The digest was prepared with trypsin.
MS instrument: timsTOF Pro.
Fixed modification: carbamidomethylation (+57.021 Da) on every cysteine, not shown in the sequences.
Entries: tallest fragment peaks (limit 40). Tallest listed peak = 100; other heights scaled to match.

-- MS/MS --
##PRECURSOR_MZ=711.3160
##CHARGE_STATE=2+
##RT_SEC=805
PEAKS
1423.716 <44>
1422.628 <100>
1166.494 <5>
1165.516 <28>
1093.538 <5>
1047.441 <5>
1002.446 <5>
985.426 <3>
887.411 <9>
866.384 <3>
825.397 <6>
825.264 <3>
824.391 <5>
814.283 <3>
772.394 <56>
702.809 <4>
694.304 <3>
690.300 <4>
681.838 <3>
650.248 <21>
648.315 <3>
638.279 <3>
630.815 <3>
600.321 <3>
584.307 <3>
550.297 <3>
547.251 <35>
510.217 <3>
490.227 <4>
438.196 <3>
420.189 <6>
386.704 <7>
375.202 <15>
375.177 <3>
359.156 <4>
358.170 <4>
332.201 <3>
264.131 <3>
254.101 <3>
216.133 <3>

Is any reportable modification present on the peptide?
Modifications to report: none.

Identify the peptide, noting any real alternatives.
{"AGQYDDPKGDAER": "very strong, 99%"}

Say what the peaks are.
358.170 (y3-NH3), 375.202 (y3), 386.704 (y7++), 420.189 (b4), 438.196 (b8++), 490.227 (y4), 547.251 (y5), 638.279 (y11-H2O++), 650.248 (b6), 702.809 (parent-NH3++), 772.394 (y7), 887.411 (y8), 985.426 (y9-NH3), 1002.446 (y9), 1047.441 (b10), 1165.516 (y10)

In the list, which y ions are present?
y3, y4, y5, y7, y8, y9 and y10.